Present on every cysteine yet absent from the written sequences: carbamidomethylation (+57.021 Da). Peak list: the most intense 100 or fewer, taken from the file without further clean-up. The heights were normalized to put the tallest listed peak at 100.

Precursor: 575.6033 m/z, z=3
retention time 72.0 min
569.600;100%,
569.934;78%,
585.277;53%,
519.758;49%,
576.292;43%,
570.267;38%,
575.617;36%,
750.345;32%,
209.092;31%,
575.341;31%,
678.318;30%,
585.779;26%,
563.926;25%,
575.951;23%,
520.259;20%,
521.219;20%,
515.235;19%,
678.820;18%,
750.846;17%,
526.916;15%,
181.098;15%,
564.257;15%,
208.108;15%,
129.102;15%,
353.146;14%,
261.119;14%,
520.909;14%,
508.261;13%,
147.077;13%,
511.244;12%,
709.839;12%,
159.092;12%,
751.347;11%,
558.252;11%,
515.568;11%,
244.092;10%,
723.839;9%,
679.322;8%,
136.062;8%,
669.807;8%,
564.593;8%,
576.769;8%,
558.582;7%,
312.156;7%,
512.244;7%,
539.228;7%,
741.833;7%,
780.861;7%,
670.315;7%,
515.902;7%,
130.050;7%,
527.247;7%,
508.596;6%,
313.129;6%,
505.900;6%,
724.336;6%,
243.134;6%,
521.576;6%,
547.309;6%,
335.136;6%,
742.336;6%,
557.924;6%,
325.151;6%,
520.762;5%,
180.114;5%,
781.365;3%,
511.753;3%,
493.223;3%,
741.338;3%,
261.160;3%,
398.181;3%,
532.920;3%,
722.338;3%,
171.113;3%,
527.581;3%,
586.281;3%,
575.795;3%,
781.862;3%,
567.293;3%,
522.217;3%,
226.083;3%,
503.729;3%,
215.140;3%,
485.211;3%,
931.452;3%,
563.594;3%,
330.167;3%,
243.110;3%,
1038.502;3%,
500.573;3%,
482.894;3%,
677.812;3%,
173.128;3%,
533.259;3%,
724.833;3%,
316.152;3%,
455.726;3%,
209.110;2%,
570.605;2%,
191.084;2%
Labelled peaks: 569.600 p-H2O³⁺, 569.934 p-H2O³⁺ iso1, 585.277 y10²⁺, 519.758 y9²⁺, 570.267 p-H2O³⁺ iso2, 750.345 y13²⁺, 209.092 b2-NH3, 678.318 y11²⁺, 585.779 y10²⁺ iso1, 520.259 y9²⁺ iso1, 678.820 y11²⁺ iso1, 750.846 y13²⁺ iso1, 208.108 b2-H2O, 353.146 b4-NH3, 261.119 y2, 147.077 y1, 511.244 y9-NH3²⁺, 159.092 W immonium, 751.347 y13²⁺ iso2, 244.092 y2-NH3, 723.839 b13-H2O²⁺, 679.322 y11²⁺ iso2, 669.807 y11-NH3²⁺, 539.228 b5-NH3, 741.833 y13-NH3²⁺, 780.861 b14-H2O²⁺, 130.050 y1-NH3, 724.336 b13-H2O²⁺ iso1, 742.336 y13-NH3²⁺ iso1, 520.762 y9²⁺ iso2, 781.365 b14-H2O²⁺ iso1, 741.338 y13-H2O²⁺, 398.181 y3, 532.920 y14³⁺, 586.281 y10²⁺ iso2, 781.862 b14-H2O²⁺ iso2, 485.211 y4, 243.110 y4²⁺, 1038.502 y9, 533.259 y14³⁺ iso1, 724.833 b13-H2O²⁺ iso2, 209.110 b2-H2O iso1, 570.605 p-H2O³⁺ iso3, 191.084 y3-NH3²⁺
Match: QPGSWMPRDGKSHNQ - confident
Modifications: none; Chemical formula: C72H109N25O23S; Calculated monoisotopic mass: 1723.7849 Da; Explained intensity: 58%; Backbone bonds with an ion: 9 of 14; Source protein: NADH dehydrogenase [ubiquinone] 1 alpha subcomplex assembly factor 2 (NDUFAF2, Q8N183); Neutral mass: 1723.788 Da; Order taken from the database: G3-S4, P7-K11

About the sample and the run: In terms of species, the sample is from Homo sapiens. Sample conditions: material: glioblastoma cell line cells. Ion dissociation was performed by HCD.